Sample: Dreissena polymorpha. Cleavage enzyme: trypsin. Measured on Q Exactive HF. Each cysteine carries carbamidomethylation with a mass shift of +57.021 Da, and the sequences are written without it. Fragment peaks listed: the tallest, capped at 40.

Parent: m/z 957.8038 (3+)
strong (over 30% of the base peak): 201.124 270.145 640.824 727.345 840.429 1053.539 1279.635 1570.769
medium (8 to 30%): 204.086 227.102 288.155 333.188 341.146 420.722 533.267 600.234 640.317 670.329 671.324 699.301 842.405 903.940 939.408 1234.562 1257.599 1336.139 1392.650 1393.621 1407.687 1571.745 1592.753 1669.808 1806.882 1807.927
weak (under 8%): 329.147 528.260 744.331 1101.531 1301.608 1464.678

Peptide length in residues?
Length: 26 residues.

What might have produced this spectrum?
SLSATCFNALHVYQPENVLGHAETGR
Conf.: 99%

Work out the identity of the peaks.
1279.635 is y_12, 727.345 is y_7, 840.429 is y_8, 201.124 is b_2, 1570.769 is y_14, 640.824 is y_12 2+ isotope, 1053.539 is y_10, 270.145 is b_3-H2O, 533.267 is y_5, 341.146 is internal PEN, 670.329 is y_6, 1669.808 is y_15, 640.317 is y_12 2+, 1407.687 is y_13, 288.155 is b_3, 1592.753 is b_14, 227.102 is internal PE, 333.188 is y_3, 1806.882 is y_16, 1336.139 is y_24 2+, 903.940 is y_16 2+, 420.722 is y_8 2+, 1301.608 is b_12, 1464.678 is b_13, 1101.531 is b_20 2+

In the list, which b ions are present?
b2, b3, b12, b13, b14 and b20.

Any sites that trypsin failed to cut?
There are none.